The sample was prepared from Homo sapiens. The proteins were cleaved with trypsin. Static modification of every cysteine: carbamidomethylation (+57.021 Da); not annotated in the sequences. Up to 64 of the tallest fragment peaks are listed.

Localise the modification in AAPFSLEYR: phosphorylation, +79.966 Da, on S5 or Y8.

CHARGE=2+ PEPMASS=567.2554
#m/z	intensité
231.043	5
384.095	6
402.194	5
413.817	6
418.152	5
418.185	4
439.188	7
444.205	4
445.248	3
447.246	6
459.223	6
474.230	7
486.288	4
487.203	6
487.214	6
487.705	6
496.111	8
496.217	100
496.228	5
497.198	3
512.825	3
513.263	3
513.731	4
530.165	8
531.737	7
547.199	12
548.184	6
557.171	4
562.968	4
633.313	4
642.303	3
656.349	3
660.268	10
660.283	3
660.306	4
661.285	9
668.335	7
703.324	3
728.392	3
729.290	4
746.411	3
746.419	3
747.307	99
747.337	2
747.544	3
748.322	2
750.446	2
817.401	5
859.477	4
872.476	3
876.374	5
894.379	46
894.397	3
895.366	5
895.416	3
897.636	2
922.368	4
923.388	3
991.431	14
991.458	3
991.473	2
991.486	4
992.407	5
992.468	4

Judged by b5+ at 474.230, y3+ at 547.199 and y4+ at 660.268, the fit is to Y8 and not to S5. Modification site Y8, peptide AAPFSLEY(ph)R.

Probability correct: 99%
What each peak is: 418.152 y2+; 547.199 y3+; 660.268 y4+; 747.307 y5+; 894.379 y6+; 991.431 y7+; 496.217 y7++; 531.737 y8++; 474.230 b5+; 530.165 y3-NH3+; 729.290 y5-H2O+; 876.374 y6-H2O+; 487.214 y7-H2O++; 487.705 y7-NH3++; 445.248 internal PFSL